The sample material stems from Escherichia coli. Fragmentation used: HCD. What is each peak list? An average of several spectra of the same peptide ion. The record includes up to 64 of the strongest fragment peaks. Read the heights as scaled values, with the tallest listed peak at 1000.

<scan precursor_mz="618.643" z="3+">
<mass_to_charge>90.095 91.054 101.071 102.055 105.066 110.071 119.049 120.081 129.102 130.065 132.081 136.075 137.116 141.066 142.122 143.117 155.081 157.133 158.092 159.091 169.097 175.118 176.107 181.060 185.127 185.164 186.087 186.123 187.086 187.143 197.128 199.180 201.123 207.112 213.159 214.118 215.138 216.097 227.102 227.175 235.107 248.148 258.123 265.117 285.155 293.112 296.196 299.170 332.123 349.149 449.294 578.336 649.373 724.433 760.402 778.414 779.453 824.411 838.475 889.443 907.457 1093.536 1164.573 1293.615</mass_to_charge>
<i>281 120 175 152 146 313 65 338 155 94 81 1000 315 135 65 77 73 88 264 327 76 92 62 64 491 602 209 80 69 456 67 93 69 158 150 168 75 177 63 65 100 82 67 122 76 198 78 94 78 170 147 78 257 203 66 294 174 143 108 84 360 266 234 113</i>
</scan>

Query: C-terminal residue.
Arginine, R.

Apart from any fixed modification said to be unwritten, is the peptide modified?
Yes. To be listed: a heavy SILAC label on K14 and a heavy SILAC label on R15.

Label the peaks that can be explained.
Y immonium at 136.08, a2 at 185.16, y1 at 185.13, y7 at 907.46, W immonium at 159.09, y6 at 778.41, y8 at 1093.54, NA-CO internal at 158.09, y5 at 649.37, y9 at 1164.57, NA internal at 186.09, YE internal at 293.11, Q immonium at 101.07, NAY internal at 349.15, VN internal at 214.12, AY-CO internal at 207.11, E immonium at 102.06, b2 at 213.16, y3 at 449.29, YE-CO internal at 265.12, y10 at 1293.62, AY internal at 235.11, y7-H2O at 889.44, VN-CO internal at 186.12, y4 at 578.34, VNA internal at 285.16, AW internal at 258.12, y6-H2O at 760.40

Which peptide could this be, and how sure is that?
IVNAYEAWEEAEQK(+8)R(+10)
Match confidence: 99%

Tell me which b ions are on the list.
b2.